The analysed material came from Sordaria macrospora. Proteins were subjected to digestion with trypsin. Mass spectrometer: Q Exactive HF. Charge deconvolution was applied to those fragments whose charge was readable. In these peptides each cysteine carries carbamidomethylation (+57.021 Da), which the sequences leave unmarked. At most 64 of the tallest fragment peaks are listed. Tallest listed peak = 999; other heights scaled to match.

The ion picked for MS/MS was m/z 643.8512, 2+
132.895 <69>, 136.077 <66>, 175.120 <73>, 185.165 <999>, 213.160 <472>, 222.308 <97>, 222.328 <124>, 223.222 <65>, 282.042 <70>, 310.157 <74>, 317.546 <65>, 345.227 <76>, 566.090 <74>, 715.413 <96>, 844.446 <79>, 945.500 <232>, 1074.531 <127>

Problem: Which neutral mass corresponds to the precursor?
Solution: The neutral mass is 1285.688 Da, from (m/z − 1.00728) × 2.

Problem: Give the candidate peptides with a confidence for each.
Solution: VLETEAAVEGLR
Reliability: 99%

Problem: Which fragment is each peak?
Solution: 175.120 [y1] | 345.227 [y3] | 715.413 [y7] | 844.446 [y8] | 945.500 [y9] | 1074.531 [y10] | 213.160 [b2] | 185.165 [a2]

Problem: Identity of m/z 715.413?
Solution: m/z 715.413 is y7: the last 7 residues (AAVEGLR), charge 1+.

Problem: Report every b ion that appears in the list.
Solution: b2.

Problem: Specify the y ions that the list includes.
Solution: y1, y3, y7, y8, y9 and y10.

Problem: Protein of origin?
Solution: BCAS2 protein (SMACR_03234, A0A8S8ZWN6), residues 203 to 214.